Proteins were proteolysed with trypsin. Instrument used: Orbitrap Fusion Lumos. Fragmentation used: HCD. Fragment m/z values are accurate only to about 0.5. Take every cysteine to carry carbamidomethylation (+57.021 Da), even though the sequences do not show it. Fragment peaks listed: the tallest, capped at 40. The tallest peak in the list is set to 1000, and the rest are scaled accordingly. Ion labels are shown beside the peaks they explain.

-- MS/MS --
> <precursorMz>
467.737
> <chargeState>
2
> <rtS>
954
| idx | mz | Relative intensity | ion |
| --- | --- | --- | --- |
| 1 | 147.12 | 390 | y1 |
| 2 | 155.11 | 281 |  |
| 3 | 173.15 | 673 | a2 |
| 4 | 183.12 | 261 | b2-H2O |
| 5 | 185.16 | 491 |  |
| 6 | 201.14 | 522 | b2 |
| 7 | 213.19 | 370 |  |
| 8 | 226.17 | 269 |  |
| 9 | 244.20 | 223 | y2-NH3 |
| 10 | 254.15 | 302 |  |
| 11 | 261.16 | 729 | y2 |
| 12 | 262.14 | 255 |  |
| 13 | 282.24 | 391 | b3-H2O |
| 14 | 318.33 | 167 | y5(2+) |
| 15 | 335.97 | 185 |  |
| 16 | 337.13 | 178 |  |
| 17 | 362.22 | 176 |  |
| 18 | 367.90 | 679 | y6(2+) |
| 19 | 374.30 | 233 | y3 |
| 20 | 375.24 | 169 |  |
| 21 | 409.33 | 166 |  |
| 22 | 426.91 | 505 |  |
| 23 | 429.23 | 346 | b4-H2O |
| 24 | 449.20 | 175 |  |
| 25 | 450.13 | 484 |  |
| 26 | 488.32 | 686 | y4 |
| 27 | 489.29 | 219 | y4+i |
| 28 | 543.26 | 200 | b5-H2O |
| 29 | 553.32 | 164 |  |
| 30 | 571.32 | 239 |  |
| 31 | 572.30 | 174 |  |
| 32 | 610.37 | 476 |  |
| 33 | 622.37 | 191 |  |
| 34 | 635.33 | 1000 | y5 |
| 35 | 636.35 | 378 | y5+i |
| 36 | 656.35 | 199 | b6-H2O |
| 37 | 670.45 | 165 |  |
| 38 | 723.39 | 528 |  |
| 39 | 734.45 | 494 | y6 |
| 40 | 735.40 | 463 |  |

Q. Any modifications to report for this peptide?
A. Yes, specifically oxidation on M4.

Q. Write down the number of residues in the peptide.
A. A total of 8 residues.

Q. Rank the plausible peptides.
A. EAVM[Oxidation]NINK
Estimated probability: 0.99
Alternative assignments: none in contention

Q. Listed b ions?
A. b2.

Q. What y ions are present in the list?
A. y1, y2, y3, y4, y5 and y6.

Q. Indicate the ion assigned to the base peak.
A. Identity of m/z 635.33: y5 - the last 5 residues (MNINK), charge 1+.

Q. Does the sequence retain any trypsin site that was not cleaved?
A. Zero.